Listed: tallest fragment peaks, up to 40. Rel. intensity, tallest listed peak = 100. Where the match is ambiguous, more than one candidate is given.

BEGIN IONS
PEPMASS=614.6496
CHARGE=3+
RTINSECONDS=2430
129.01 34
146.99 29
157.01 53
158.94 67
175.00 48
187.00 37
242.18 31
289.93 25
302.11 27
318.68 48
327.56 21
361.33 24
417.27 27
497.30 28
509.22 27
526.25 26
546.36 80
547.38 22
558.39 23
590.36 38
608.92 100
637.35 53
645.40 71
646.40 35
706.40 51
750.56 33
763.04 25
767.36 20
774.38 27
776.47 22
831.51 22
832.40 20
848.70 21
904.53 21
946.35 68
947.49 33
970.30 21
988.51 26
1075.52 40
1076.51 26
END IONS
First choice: QLRQQLEDGEVEIER (secure)
Theoretical neutral mass: 1840.9279 Da | Precursor error: -0.5 ppm | Bond coverage: 10 of 14 | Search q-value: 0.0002 | Protein: Ras-specific guanine nucleotide-releasing factor 1 (Rasgrf1, P27671) | Protein positions: 160-174 | Taxon: Mus musculus | Order taken from the database: Q1-L2, R3-Q5, I13-E14
Peak identities: p-H2O^3+ at 608.92, y4 at 546.36, y5 at 645.40, y8 at 946.35, b5-NH3 at 637.35, y1 at 175.00, y9 at 1075.52, b10-H2O^2+ at 590.36, y5 M+1 at 646.40, y8 M+1 at 947.49, b2 at 242.18, b8-H2O^2+ at 497.30, y6 at 774.38, y3 at 417.27, b4-NH3 at 509.22, y9 M+1 at 1076.51, y7 at 831.51, y4 M+1 at 547.38, b5^2+ at 327.56, y14-H2O^2+ at 848.70, b6 at 767.36

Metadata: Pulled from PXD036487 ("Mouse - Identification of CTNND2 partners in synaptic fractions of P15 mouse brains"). The biological source of the sample is Mus musculus. Recorded for this sample: strain: Swiss; material: brain synaptic membrane fraction; time: postnatal day 15. The digest was prepared with trypsin. Fragmentation was carried out by HCD, with Orbitrap Fusion as the instrument. Low-resolution MS/MS; allow 0.5 m/z on fragment masses.